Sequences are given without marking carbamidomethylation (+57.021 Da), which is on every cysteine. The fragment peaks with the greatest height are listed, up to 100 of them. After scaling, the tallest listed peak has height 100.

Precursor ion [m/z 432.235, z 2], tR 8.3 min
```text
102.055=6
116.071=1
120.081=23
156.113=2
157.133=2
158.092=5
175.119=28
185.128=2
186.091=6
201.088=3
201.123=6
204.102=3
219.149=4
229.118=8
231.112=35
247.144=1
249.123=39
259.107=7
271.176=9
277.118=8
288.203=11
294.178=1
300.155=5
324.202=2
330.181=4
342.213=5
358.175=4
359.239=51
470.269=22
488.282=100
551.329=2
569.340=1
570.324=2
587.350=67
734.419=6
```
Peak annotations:
175.119  y1
288.203  y2
359.239  y3
488.282  y4
587.350  y5
294.178  y5^2
734.419  y6
277.118  b2
158.092  y1-NH3
271.176  y2-NH3
342.213  y3-NH3
470.269  y4-H2O
569.340  y5-H2O
570.324  y5-NH3
259.107  b2-H2O
358.175  b3-H2O
102.055  a1
249.123  a2
157.133  AL-CO internal
185.128  AL internal
201.088  EA internal
201.123  VE-CO internal
219.149  FV-CO internal
229.118  VE internal
247.144  FV internal
300.155  VEA internal
120.081  Imm-F
First choice: EFVEALR - 99%
Molecular formula: C39H62N10O12
Share of listed intensity explained: 89%
Bond coverage: 6 of 6
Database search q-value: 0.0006
Precursor neutral mass: 862.455 Da

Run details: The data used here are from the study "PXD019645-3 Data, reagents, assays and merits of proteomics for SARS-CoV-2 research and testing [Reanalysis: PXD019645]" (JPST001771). Sample conditions: material: cells. Digestion protease: trypsin. MS instrument: Orbitrap Fusion Lumos.